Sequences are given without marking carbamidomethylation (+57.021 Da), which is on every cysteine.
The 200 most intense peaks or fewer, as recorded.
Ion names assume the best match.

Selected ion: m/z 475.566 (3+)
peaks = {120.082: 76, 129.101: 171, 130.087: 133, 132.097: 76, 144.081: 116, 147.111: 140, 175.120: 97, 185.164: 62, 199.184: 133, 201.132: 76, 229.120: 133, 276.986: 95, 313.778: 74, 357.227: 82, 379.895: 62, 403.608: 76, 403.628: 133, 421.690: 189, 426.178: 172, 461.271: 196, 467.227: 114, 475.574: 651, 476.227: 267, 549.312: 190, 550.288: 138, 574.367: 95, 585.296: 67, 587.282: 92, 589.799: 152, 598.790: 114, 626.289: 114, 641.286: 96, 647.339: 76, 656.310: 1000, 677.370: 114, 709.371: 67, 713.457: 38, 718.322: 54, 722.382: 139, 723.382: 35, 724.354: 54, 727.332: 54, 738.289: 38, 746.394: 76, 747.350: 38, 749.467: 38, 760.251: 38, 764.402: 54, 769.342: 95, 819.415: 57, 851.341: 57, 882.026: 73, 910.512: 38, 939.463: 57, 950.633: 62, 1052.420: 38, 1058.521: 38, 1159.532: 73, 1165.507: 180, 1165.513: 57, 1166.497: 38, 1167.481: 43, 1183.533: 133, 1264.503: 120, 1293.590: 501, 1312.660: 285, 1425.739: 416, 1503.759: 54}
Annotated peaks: y1 147.111; y4 461.271; y5 574.367; y6 727.332; y10^2 598.790; y11^2 656.310; b2 229.120; b5 585.296; b7 851.341; b10 1165.507; y1-H2O 129.101; y1-NH3 130.087; y10-H2O^2 589.799; y11-H2O 1293.590
Peptide candidates:
- LDELNIDISNIK with a calcium ion in place of two protons (+37.947 Da); the site is not settled - 90%
Neutral mass: 1423.676 Da

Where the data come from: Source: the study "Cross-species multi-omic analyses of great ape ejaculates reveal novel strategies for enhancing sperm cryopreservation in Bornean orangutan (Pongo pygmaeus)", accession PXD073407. The study covers Pan troglodytes and Pongo pygmaeus. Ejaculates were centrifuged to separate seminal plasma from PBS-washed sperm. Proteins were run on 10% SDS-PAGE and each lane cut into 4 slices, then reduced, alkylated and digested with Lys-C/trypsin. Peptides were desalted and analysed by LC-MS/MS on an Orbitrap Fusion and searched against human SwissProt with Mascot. Experimental condition: material: sperm cells. Protease used: trypsin. The mass spectrometer was Orbitrap Fusion.